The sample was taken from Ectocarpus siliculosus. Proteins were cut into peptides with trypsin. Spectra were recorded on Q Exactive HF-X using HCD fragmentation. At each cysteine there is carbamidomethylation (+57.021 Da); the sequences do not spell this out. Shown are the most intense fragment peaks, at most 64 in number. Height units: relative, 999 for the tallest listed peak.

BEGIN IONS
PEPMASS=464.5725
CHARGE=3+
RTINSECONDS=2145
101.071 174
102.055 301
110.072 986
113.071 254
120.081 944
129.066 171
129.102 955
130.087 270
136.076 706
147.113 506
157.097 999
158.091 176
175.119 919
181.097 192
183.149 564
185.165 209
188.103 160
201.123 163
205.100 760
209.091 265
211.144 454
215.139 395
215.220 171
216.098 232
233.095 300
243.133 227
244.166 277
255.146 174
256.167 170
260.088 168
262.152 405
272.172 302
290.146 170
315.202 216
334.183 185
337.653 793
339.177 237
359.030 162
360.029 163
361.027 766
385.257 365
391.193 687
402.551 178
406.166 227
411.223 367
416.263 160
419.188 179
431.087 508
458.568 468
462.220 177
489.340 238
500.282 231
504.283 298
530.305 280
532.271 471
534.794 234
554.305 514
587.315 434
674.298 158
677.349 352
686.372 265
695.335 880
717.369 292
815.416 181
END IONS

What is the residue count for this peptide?
Residue count: 12.

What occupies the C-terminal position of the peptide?
Arginine, written R.

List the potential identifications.
1. EGHRPDLSDLPR	0.99

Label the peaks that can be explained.
y1 at 175.119; y2 at 272.172; y3 at 385.257; y4 at 500.282; y5 at 587.315; y9^2 at 534.794; y10^3 at 402.551; y1-NH3 at 158.091; y2-NH3 at 255.146; b4-H2O at 462.220; b6-H2O at 674.298; b6-H2O^2 at 337.653; a1 at 102.055; parent-H2O^3 at 458.568; imm(H) at 110.072